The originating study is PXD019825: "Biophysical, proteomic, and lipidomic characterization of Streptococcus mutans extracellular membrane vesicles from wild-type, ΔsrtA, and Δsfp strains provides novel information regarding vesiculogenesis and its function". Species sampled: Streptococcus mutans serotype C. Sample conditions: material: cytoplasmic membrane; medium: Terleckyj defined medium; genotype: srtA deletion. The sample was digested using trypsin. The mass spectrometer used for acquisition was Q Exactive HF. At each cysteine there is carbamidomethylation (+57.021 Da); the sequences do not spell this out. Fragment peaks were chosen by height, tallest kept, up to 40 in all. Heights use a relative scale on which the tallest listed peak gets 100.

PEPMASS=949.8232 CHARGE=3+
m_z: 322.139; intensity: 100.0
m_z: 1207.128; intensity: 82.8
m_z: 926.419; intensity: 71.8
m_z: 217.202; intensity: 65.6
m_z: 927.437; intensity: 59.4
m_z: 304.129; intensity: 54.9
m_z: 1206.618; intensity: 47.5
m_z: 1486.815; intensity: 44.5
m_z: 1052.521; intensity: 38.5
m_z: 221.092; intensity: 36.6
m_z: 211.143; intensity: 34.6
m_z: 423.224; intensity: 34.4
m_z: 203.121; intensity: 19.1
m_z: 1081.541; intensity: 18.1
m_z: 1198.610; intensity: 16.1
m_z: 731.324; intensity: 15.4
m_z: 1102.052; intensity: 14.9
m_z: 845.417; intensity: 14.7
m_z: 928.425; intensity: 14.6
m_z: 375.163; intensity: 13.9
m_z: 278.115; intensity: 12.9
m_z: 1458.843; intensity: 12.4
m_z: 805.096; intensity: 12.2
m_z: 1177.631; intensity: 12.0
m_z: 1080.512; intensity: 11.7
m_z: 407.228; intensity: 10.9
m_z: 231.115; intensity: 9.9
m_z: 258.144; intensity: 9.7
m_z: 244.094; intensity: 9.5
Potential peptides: unknown